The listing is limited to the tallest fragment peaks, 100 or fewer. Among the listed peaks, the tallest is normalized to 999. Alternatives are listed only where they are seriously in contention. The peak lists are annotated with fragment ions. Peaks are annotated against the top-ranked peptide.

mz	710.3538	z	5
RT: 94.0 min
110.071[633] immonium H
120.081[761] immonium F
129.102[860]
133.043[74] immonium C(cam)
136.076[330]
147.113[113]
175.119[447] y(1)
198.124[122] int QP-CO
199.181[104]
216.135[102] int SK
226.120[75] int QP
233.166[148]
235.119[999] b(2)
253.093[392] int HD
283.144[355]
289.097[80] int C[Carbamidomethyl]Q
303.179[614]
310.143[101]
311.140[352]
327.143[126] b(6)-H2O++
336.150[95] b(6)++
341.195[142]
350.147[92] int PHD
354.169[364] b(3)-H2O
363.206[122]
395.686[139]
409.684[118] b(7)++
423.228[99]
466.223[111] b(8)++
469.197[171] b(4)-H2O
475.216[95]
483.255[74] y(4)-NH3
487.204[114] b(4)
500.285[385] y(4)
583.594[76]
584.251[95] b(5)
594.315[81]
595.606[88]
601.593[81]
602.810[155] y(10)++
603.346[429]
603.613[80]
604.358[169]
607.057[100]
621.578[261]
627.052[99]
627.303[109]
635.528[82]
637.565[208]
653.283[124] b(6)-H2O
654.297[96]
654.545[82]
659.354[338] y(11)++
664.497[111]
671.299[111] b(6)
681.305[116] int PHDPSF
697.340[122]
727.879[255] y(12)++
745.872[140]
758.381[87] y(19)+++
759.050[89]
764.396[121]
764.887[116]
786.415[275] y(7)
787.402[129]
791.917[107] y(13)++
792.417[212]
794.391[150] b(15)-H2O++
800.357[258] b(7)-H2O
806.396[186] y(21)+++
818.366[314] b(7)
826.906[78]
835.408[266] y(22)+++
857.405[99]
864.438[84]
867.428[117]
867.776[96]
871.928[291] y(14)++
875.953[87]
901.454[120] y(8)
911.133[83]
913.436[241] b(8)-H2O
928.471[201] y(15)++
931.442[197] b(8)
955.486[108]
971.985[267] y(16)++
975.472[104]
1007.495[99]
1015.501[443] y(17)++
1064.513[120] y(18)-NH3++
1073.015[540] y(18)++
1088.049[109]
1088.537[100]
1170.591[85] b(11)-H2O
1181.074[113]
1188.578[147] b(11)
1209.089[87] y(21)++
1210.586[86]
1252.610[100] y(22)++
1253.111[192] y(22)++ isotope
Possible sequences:
1) HPHDPSFLLSGSKDSSLC[Carbamidomethyl]QHLFRDASQPVER - 0.99
Modified residues: carbamidomethylation on C18 | Formula: C153H235N47O49S | Precursor mass error: +7.4 ppm | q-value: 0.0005 | From protein: GATOR2 complex protein WDR24 (WDR24, Q96S15) | Residues: 307-337 | Neutral mass: 3546.733 Da

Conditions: Organism: Homo sapiens. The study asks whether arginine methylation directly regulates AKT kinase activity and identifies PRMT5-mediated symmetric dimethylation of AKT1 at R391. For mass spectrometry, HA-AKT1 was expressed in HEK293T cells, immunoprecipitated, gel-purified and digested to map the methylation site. Conditions of this sample: strain: HEK293T; material: cells; genotype: HA-AKT1 overexpression; time: 48 h post transfection; extract: HA immunoprecipitation, AKT1 gel band. Peptides were generated by digestion with trypsin. Instrument and fragmentation method: Orbitrap Fusion Lumos, HCD.